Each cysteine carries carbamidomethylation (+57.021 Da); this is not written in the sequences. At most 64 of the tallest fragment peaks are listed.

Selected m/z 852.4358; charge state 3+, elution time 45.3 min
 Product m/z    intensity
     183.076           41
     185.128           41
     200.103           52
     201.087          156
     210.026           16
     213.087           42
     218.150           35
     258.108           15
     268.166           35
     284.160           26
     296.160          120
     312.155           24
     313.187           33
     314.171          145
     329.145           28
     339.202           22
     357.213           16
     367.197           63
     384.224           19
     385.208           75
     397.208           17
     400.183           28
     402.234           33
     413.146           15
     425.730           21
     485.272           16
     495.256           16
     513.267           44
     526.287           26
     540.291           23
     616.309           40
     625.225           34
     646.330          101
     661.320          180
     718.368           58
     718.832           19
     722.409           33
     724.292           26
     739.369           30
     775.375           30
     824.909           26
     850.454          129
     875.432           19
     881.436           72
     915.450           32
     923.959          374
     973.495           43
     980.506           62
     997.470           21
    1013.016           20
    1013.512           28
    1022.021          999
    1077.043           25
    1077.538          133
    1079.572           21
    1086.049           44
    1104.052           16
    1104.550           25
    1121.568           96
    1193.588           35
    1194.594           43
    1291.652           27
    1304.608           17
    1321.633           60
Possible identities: {"EALAQPVPTVIDCPVDYRENIR": "99%"}
Modifications: only the fixed ones | Elemental formula: C111H179N31O36S | Mass error: +0.2 ppm | Explained intensity: 76% | Bonds covered: 14 of 21 | Taxon: Synechocystis sp. | Neutral mass: 2554.286 Da
Peak identities: b2-H2O (183.076); AL internal (185.128); AQ internal (200.103); b2 (201.087); b3-H2O (296.160); PVD internal (312.155); LAQ internal (313.187); b3 (314.171); a4 (357.213); b4-H2O (367.197); ALAQ internal (384.224); b4 (385.208); y6^2 (425.730); a5 (485.272); b5-H2O (495.256); b5 (513.267); PTVID internal (526.287); y10^2 (661.320); y11^2 (718.832); y12^2 (775.375); y13^2 (824.909); y6 (850.454); y14^2 (875.432); y15-NH3^2 (915.450); y15^2 (923.959); y16^2 (973.495); b18^2 (1013.016); y17-NH3^2 (1013.512); y17^2 (1022.021); y18-H2O^2 (1077.043); b19^2 (1077.538); y18^2 (1086.049); y19^2 (1121.568); y10-NH3 (1304.608); y10 (1321.633)

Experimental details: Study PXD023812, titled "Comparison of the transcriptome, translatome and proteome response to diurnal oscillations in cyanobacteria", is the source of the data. The origin of the sample is Synechocystis sp. PCC 6803 substr. GT-I. Sample conditions: strain: PCC 6803 substrain GT-I; material: cells; medium: BG-11; setting: turbidostat photobioreactor, artificial day-night light regime, 7% CO2. Enzymatic digestion was performed using trypsin. These are HCD spectra acquired on Q Exactive HF.